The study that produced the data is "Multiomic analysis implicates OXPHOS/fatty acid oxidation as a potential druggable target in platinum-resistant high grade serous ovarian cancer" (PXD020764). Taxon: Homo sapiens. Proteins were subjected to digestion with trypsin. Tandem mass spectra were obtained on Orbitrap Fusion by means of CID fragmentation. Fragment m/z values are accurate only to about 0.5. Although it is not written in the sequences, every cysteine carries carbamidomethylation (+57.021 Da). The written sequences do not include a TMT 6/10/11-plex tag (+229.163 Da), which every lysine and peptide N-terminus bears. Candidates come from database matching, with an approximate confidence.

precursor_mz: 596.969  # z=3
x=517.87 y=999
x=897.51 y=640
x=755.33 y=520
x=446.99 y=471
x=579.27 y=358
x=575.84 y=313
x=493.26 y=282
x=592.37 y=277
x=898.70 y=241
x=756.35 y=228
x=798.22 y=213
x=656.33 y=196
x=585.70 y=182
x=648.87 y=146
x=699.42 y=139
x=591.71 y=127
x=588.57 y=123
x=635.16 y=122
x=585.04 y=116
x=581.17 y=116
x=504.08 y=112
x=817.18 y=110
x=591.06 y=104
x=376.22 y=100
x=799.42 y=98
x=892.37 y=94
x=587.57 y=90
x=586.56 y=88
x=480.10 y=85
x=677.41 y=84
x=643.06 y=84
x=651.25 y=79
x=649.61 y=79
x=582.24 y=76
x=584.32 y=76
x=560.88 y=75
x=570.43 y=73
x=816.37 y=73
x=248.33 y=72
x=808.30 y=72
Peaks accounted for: y4 493.26; y5 +V 592.37; y6 +Y 755.33; y7 +H 892.37; y7²⁺ 446.99; y10²⁺ +FYV 651.25; b3 +EEF 635.16; b4 +Y 798.22; b5 +V 897.51; b6²⁺ +H 517.87; b8²⁺ +YV 648.87; b9²⁺ +G 677.41; b11²⁺ +FN 808.30; p-H2O³⁺ 591.06; y6 isotope 756.35; b5 isotope 898.70
Top candidate: EEFYVHYVGFNR
Match confidence: very strong, 99%
PTMs: only the fixed ones | Molecular formula: C82[13C]4H118N19[15N]O22 | Share of listed intensity explained: 61% | Protein: Histone acetyltransferase KAT8 (KAT8, Q9H7Z6) | Species: Homo sapiens | Neutral mass: 1787.885 Da